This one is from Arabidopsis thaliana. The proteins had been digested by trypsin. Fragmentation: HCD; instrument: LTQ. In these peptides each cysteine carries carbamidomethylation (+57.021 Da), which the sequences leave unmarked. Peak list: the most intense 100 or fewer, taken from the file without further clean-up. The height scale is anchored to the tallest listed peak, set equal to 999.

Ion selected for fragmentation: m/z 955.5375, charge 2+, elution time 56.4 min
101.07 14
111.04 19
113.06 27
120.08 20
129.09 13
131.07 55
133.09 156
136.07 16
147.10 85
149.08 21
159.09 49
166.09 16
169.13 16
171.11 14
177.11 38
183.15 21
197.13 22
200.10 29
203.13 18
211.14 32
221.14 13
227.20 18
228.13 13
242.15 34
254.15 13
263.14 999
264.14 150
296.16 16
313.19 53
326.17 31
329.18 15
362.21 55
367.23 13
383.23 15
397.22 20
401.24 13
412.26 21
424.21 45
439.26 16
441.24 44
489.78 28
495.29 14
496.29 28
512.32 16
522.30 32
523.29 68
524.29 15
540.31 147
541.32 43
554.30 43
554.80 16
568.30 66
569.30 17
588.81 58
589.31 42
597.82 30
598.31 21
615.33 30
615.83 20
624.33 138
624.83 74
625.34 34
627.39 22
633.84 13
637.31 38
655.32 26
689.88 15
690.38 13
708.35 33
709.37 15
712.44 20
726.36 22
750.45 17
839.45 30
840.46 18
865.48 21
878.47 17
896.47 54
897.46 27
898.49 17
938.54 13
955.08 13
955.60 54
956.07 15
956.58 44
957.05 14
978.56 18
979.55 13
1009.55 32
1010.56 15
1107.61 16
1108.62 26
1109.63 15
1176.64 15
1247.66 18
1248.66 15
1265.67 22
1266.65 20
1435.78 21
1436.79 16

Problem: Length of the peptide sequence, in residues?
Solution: Peptide length = 18 residues.

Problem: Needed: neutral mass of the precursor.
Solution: The value is 1909.060 Da, the product of (m/z − 1.00728) and 2.

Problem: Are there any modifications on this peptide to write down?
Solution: Negative.

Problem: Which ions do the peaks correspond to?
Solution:
166.09,y1
263.14,y2
362.21,y3
200.10,b2
313.19,b3
441.24,b4
540.31,b5
750.45,b7
865.48,b8
978.56,b9
1107.61,b10
1265.67,b12
1435.78,b14
296.16,b3-NH3
424.21,b4-NH3
522.30,b5-H2O
523.29,b5-NH3
1176.64,b11-H2O
1247.66,b12-H2O
101.07,a1
512.32,a5
169.13,internal VP-CO
171.11,internal LG
183.15,internal PL-CO
197.13,internal VP
211.14,internal PL
228.13,internal QV
242.15,internal LQ
326.17,internal PLD
329.18,internal SALG
367.23,internal GLVP
412.26,internal ALQV
439.26,internal PLDL
568.30,internal PLDLE
655.32,internal PLDLES
120.08,imm F
264.14,y2 isotope
524.29,b5-NH3 isotope
541.32,b5 isotope
569.30,internal PLDLE isotope
1248.66,b12-H2O isotope
1436.79,b14 isotope

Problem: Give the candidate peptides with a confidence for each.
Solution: QALQVPLDLESALGLVPF (confidence 0.99)